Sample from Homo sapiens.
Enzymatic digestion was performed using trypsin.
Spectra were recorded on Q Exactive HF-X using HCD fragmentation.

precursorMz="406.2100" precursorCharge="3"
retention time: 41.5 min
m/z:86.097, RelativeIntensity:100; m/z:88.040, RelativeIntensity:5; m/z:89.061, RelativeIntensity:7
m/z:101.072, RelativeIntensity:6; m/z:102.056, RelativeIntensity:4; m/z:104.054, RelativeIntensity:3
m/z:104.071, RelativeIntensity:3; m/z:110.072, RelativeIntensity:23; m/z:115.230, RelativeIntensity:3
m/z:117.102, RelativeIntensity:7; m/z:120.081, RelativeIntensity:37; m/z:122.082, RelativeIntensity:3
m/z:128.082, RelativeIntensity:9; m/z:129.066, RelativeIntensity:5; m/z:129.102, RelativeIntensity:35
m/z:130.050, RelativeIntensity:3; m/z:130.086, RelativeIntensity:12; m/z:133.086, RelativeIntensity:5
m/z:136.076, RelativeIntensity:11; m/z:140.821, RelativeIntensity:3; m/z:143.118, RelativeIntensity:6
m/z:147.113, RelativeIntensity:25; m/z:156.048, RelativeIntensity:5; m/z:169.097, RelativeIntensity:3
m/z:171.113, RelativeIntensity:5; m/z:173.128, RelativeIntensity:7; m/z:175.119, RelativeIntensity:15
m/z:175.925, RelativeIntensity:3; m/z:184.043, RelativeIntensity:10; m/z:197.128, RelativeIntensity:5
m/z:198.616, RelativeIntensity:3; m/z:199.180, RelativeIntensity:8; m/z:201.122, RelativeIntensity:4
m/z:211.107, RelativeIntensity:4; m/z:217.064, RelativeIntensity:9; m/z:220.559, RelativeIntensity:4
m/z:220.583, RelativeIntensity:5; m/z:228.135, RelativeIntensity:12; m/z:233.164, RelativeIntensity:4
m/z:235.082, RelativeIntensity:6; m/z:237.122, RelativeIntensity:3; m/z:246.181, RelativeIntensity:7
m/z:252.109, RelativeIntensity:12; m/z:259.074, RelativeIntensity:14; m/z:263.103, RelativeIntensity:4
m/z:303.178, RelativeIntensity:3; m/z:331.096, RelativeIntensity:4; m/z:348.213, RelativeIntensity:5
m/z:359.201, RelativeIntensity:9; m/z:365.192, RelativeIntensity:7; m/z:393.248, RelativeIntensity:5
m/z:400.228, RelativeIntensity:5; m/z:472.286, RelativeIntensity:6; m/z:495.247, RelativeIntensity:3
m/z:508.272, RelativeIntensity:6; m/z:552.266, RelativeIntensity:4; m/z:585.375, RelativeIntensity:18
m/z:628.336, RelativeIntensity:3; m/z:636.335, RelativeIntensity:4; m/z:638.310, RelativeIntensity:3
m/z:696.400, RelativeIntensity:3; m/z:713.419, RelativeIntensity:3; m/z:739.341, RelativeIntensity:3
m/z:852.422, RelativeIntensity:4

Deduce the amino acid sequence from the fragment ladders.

Neutral mass 1215.608 Da (precursor m/z 406.2100, 3+).

y series, read from the C-terminus, beginning at water plus a proton (19.018):
y1 147.113: +128.095 = K
y2 246.181: +99.068 = V
y3 393.248: +147.067 = F
y4 508.272: +115.024 = D
y? 636.335: +128.063 = a gap that may be Q, or A + G (this step gives no order)
y? 739.341: +103.006 = C
y? 852.422: +113.081 = L/I
The whole peptide (MH+) lies 364.19 above the last y ion, matching residues not identified by this step

b series (read from the N-terminus; start 1.007, a proton):
b2 228.135: +227.128 = a gap that may be A + R, or L/I + N, or Q + V (this step gives no order)
b3 365.192: +137.057 = H
b? 638.310: +273.118 = a gap that may be S + W (this step gives no order)

b 638.310 plus y 636.335 differs from the neutral mass plus two protons by 57.02 = G
b 638.310 plus y 508.272 differs from the neutral mass plus two protons by 71.04 = A

These singly charged ions give only part of the sequence: [227.128]HLCGADFVK. Leu and Ile weigh the same, so both are written L.

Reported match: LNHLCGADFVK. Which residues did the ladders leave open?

LN accounts for the 227.128 gap (calc. 227.127).
Peptide mass: 1215.607 Da (calculated).

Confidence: high
Identified fragments:
* 147.113 = y1 +K
* 246.181 = y2 +V
* 393.248 = y3 +F
* 197.128 = y3++
* 508.272 = y4 +D
* 636.335 = y6 +GA
* 739.341 = y7 +C
* 852.422 = y8 +L
* 495.247 = y9++ +H
* 552.266 = y10++ +N
* 228.135 = b2 +LN
* 365.192 = b3 +H
* 638.310 = b6 +LCG
* 129.102 = y1-H2O
* 130.086 = y1-NH3
* 211.107 = b2-NH3
* 101.072 = internal GA-CO
* 129.066 = internal GA
* 252.109 = internal NH
* 263.103 = internal DF
* 86.097 = Imm-L/I
* 88.040 = Imm-D
* 110.072 = Imm-H
* 120.081 = Imm-F